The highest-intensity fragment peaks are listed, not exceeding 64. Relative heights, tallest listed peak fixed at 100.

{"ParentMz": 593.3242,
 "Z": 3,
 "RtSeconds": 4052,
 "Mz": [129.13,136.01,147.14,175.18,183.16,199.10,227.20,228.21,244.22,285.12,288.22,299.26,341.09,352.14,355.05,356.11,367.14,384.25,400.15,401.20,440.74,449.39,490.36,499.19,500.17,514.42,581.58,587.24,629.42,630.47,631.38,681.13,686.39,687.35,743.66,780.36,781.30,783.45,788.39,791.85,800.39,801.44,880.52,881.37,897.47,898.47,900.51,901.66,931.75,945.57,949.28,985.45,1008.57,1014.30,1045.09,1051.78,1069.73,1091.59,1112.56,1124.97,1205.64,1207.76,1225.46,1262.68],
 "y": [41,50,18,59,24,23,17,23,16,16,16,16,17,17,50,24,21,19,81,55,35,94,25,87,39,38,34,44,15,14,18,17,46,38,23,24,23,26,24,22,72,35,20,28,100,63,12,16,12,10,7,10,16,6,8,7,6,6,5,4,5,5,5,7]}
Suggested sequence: FDHVPLATPNGDLLIR
Estimated probability: 99%
Modified residues: none
Formula: C81H128N22O23
Theoretical neutral mass: 1776.9523 Da
Precursor mass error: -0.8 ppm
Explained intensity: 58%
Backbone bonds with an ion: 12 of 15
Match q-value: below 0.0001
From protein: ATP-binding cassette sub-family D member 3 (abcd3.S, Q6IRQ1)
Location: 440-455
Organism: Xenopus laevis
Precursor neutral mass: 1776.951 Da
Stretches of unproven order: F1-H3, P5-L6
Annotation: y1 = 175.18, y2 = 288.22, b6²⁺ = 355.05, y3-NH3 = 384.25, b3 = 400.15, y3 = 401.20, y8²⁺ = 449.39, b4 = 499.19, b4 M+1 = 500.17, y4 = 514.42, parent-H2O³⁺ = 587.24, y5 = 629.42, y12-H2O²⁺ = 631.38, y6 = 686.39, b7 = 780.36, y7-NH3 = 783.45, y7 = 800.39, y7 M+1 = 801.44, b8 = 881.37, y8 = 897.47, y8 M+1 = 898.47, y10 = 1069.73, y12-NH3 = 1262.68

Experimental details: The sample was sourced from Xenopus laevis. Recorded for this sample: material: egg extract; extract: biotinylated H3.3 N-terminal tail peptide pull-down, streptavidin beads. The protease here was trypsin. MS instrument: Orbitrap Fusion | fragmentation: HCD. MS2 resolution: low (0.5 m/z tolerance).